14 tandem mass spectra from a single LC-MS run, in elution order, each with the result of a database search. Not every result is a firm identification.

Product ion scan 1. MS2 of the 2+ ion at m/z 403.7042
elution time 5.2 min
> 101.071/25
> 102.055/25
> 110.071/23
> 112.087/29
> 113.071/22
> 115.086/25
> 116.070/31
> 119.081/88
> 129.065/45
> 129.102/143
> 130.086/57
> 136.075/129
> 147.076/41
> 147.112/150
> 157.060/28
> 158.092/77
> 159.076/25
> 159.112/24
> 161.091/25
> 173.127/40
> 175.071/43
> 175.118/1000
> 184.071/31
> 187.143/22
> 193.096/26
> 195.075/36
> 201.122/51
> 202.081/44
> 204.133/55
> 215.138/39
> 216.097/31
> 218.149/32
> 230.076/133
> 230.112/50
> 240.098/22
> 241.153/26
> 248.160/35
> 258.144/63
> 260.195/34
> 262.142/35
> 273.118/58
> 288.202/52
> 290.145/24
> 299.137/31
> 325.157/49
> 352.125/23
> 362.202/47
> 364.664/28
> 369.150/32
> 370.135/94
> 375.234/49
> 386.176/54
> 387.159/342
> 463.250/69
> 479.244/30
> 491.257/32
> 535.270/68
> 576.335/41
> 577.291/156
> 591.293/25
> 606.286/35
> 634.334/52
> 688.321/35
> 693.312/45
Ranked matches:
#1 TQNTNTK	fairly confident, 85%
Chemical formula: C31H55N11O14
Theoretical neutral mass: 805.3930 Da
Precursor error: +1.1 ppm
Protein: (thale cress) hypothetical protein (AT9943_LOCUS18523, A0A7G2FBI7)
Measured neutral mass: 805.394 Da
Fragment annotation: 101.071 immonium Q, 129.102 y1-H2O, 130.086 y1-NH3, 147.112 y1, 230.112 b2, 248.160 y2, 362.202 y3, 463.250 y4, 577.291 y5, 688.321 y6-NH3

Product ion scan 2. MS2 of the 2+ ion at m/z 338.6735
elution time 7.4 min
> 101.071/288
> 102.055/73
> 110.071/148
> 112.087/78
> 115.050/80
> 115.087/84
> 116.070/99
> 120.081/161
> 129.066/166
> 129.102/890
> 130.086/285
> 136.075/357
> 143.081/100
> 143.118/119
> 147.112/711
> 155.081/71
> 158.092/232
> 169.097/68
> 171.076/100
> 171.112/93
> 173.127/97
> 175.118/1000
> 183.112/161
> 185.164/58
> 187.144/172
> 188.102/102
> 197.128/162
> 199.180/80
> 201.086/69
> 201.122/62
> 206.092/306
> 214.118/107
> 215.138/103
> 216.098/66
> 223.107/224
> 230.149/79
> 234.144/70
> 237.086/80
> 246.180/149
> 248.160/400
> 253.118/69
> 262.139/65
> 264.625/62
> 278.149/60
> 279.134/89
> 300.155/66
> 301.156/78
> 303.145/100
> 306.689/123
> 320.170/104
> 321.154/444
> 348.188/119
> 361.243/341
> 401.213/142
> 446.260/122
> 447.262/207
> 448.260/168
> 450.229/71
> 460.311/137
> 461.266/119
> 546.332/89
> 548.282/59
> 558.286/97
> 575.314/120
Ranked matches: unassigned
Measured neutral mass: 675.332 Da

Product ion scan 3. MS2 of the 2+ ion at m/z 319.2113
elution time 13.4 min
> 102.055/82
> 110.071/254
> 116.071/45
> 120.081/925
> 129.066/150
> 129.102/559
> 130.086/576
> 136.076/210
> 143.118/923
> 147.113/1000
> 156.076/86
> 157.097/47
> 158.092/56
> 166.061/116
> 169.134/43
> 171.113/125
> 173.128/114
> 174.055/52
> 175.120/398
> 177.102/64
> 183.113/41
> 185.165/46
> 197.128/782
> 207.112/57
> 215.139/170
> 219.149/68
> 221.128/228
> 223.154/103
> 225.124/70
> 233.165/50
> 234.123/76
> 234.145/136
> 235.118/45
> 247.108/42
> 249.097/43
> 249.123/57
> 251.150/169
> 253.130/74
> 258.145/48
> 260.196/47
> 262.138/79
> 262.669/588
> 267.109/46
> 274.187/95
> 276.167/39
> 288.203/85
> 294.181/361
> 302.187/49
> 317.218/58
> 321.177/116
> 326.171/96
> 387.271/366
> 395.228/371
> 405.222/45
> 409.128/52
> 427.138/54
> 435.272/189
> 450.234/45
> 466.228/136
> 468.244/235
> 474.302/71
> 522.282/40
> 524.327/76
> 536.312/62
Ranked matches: not identified
Measured neutral mass: 636.408 Da

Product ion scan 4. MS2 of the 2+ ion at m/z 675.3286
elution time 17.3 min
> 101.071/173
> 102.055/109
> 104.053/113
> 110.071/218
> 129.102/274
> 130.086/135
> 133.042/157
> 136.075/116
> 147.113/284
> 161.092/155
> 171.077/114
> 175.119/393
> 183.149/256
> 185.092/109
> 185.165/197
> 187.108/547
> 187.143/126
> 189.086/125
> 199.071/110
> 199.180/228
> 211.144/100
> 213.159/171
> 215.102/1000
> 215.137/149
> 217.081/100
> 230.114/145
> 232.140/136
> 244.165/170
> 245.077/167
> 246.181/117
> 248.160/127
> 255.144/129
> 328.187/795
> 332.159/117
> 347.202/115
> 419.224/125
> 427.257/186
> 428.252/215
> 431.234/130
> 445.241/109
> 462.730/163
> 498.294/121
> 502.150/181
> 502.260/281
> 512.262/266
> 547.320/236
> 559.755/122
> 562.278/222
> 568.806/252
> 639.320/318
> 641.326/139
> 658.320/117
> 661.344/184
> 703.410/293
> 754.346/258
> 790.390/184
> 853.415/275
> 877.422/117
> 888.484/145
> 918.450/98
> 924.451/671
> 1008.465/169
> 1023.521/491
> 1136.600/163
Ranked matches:
#1 ESMNGQGVSIATR	fairly confident, 85%
Chemical formula: C53H92N18O21S
Theoretical neutral mass: 1348.6405 Da
Precursor error: +1.6 ppm
Measured neutral mass: 1348.643 Da
Fragment annotation: 101.071 immonium Q, 102.055 a1, 104.053 immonium M, 175.119 y1, 189.086 a2, 199.071 b2-H2O, 217.081 b2, 347.202 y3, 547.320 y5, 703.410 y7, 888.484 y9
Likely also present: DVIVAVDHGPNSK [z=2] - 147.113 y1, 215.102 b2, 328.187 b3, 427.257 b4, 445.241 y4, 498.294 b5, 502.260 y5, 639.320 y6, 754.346 y7, 853.415 y8, 924.451 y9, 1023.521 y10, 1136.600 y11

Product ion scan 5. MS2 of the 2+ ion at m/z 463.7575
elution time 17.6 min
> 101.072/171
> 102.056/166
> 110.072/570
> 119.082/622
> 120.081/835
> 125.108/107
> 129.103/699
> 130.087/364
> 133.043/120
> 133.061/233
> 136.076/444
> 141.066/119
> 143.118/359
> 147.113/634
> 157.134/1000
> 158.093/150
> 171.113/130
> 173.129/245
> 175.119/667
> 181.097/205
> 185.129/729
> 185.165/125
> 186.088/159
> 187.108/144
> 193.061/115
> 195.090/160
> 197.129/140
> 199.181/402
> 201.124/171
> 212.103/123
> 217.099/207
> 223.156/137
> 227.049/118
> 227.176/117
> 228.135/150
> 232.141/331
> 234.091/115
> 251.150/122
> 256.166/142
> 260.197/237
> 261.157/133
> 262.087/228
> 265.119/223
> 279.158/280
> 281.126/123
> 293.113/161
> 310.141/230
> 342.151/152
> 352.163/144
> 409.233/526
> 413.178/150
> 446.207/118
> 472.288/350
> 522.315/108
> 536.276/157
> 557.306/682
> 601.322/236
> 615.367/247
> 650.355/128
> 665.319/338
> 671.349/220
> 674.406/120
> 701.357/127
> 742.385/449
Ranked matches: unidentified
Measured neutral mass: 925.500 Da

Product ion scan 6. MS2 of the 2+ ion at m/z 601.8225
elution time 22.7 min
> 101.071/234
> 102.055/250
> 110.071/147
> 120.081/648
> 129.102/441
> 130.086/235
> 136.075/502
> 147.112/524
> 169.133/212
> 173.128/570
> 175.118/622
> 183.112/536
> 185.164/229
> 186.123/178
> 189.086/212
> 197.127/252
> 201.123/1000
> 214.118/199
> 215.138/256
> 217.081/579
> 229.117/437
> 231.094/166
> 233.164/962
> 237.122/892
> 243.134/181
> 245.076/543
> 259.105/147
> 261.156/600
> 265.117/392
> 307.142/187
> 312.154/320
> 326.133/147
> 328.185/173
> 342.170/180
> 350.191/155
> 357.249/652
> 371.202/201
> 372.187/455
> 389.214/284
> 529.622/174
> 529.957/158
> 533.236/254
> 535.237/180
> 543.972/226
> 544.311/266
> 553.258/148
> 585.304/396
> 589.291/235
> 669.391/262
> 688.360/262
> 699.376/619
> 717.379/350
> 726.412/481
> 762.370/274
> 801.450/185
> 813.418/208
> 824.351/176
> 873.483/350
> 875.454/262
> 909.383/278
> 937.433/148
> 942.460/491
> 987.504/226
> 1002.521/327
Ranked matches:
#1 DIVITNDGTVR	leaning, 70%
#2 LSGNISGTDPLK picked at isotope +1	doubtful, 10%
Measured neutral mass: 1201.630 Da
Fragment annotation for the first candidate: 175.118 y1, 201.123 a2, 229.117 b2, 328.185 b3, 544.311 y10++, 762.370 y7, 875.454 y8

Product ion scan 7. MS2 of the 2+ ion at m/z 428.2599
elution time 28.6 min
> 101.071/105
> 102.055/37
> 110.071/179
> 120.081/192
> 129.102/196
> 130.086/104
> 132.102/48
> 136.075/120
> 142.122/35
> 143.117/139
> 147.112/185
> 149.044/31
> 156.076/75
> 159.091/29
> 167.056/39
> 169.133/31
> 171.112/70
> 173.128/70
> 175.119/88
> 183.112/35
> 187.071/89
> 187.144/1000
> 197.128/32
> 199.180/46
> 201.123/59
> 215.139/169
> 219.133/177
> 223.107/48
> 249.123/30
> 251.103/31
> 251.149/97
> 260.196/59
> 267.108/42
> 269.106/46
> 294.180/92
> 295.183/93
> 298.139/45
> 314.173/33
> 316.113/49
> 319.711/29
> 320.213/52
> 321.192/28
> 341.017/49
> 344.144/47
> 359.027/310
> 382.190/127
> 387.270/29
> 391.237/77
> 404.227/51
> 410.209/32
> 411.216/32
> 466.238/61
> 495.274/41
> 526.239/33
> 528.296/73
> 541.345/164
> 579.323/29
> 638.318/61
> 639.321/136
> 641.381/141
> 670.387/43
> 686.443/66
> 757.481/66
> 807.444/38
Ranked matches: none found
Measured neutral mass: 854.505 Da

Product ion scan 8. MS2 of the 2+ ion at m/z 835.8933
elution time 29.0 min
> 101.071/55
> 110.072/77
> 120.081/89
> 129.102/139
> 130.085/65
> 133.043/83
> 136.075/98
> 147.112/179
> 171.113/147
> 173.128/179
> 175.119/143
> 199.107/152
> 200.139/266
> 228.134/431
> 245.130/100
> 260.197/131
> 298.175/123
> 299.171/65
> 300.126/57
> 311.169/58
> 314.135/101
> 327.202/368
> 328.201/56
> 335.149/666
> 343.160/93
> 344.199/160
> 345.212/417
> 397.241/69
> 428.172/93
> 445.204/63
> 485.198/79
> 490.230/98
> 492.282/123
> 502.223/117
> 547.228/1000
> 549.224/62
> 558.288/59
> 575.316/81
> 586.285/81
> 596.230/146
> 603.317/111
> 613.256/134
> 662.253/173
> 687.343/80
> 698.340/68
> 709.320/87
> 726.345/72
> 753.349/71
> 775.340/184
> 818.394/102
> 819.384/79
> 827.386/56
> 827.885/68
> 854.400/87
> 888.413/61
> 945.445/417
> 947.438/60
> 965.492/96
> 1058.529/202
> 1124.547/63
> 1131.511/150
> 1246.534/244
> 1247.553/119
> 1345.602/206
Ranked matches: unidentified
Measured neutral mass: 1669.772 Da

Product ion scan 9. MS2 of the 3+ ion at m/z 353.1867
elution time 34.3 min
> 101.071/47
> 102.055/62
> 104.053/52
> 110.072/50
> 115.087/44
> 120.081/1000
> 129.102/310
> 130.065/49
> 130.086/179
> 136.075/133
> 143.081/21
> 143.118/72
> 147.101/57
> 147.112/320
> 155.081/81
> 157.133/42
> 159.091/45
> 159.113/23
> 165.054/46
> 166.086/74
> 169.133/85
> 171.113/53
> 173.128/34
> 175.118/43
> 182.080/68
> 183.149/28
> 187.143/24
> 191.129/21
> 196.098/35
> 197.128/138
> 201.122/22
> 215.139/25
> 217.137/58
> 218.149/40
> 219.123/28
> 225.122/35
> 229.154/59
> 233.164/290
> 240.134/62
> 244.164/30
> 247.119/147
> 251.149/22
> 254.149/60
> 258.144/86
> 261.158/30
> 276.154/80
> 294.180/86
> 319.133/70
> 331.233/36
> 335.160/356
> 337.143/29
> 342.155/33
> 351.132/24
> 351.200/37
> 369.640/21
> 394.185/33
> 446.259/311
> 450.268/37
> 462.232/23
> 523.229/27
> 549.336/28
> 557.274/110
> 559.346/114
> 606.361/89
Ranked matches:
#1 AGHQQELFK	doubtful, 25%
#2 KEDEPQLAK	doubtful, 5%
Measured neutral mass: 1056.538 Da
Fragment annotation for the first candidate: 101.071 a2, 102.055 immonium E, 110.072 immonium H, 120.081 immonium F, 129.102 y1-H2O, 130.086 y1-NH3, 147.112 y1, 294.180 y2, 394.185 b4, 523.229 internal HQQE

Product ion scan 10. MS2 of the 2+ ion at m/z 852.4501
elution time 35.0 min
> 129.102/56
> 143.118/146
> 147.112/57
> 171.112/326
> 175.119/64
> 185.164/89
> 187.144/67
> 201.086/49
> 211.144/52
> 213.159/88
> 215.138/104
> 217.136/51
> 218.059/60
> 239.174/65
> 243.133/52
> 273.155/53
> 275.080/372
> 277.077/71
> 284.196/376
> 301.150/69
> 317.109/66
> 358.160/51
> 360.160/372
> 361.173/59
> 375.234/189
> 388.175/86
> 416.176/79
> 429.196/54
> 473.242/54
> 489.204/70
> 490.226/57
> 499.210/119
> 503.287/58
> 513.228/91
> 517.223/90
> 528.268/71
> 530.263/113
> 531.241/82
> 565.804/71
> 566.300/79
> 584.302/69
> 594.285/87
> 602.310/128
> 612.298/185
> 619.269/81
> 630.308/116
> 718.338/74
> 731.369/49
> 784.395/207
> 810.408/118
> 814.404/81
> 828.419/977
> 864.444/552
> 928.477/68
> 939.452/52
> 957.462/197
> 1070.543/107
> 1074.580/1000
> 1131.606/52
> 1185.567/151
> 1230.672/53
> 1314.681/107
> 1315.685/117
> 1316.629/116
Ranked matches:
#1 LTDGSGVPIPTYQEVK	fairly confident, 90%
Chemical formula: C76H122N18O26
Theoretical neutral mass: 1702.8778 Da
Precursor error: +4.6 ppm
Measured neutral mass: 1702.886 Da
Fragment annotation: 129.102 y1-H2O, 147.112 y1, 187.144 a2, 215.138 b2, 301.150 internal GSGV, 317.109 internal DGSG, 490.226 internal PTYQ, 513.228 b6-H2O, 531.241 b6, 602.310 a7, 612.298 b7-H2O, 619.269 internal PTYQE, 630.308 b7, 718.338 internal PTYQEV, 864.444 y7, 1074.580 y9, 1230.672 y11

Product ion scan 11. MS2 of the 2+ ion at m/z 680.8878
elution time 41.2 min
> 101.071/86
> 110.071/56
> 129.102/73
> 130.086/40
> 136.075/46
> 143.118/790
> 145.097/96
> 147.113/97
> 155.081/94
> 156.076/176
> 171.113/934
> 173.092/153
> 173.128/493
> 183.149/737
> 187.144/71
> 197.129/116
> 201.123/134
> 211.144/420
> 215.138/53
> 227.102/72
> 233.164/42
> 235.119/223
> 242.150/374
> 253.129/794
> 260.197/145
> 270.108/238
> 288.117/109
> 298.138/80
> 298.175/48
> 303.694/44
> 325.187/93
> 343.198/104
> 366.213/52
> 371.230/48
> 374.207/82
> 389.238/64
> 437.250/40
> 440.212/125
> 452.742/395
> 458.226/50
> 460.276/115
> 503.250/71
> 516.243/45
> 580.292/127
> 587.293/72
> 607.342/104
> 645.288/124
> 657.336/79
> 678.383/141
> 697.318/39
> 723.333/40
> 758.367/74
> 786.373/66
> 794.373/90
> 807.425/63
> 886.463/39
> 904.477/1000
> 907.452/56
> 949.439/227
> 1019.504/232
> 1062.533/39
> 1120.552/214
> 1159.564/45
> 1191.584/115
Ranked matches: no peptide assigned
Measured neutral mass: 1359.761 Da

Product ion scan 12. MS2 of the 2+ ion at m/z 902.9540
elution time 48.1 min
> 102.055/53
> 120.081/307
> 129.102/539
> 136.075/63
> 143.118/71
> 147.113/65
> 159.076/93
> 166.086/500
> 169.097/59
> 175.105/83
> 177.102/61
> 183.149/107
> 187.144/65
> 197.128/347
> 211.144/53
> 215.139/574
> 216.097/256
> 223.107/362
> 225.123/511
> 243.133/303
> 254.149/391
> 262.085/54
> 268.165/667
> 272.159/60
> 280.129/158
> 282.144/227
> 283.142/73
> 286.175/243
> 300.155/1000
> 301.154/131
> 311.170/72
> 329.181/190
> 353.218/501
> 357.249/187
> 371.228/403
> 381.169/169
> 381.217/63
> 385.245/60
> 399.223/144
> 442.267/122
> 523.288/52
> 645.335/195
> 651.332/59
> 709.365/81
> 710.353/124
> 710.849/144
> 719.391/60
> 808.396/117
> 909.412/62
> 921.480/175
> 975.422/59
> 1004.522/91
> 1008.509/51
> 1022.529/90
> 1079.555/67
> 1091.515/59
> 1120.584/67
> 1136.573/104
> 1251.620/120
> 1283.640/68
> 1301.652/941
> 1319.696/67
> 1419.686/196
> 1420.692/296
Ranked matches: no peptide assigned
Measured neutral mass: 1803.893 Da
A peptide near this m/z would explain some peaks: NTLLIMTSNVGSSVIEK [z=2] - 147.113 y1, 216.097 b2, 329.181 b3, 442.267 b4, 719.391 y7, 1120.584 y11, 1251.620 y12

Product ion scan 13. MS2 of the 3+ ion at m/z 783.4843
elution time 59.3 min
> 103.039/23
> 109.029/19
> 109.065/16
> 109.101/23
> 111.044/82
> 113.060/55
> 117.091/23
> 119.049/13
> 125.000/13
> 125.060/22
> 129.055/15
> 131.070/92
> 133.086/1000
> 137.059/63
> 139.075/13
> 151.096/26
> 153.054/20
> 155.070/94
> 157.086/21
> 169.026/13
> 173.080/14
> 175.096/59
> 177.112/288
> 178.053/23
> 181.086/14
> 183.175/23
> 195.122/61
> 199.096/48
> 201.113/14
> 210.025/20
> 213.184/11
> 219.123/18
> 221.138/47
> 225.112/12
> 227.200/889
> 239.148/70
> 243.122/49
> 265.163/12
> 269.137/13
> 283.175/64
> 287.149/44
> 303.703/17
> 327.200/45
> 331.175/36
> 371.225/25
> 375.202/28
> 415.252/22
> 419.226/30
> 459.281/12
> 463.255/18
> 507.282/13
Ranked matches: none found
Measured neutral mass: 2347.431 Da

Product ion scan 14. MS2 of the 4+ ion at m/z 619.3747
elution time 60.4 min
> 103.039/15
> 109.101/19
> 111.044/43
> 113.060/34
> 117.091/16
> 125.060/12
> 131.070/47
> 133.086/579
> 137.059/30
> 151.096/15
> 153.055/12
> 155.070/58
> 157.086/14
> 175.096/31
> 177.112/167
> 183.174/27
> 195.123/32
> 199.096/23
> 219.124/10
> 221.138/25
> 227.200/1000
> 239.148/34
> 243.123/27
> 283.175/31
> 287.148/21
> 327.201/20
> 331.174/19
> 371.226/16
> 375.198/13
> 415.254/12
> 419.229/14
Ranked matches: unassigned
Measured neutral mass: 2473.470 Da

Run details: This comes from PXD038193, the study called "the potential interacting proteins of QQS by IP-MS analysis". Derived from Arabidopsis thaliana. The sample: material: anthers; time: flower stage 12-15; genotype: QQS overexpression (35S:QQS-Flag); extract: anti-FLAG immunoprecipitation. Digested with trypsin. Which instrument and fragmentation? LTQ and HCD.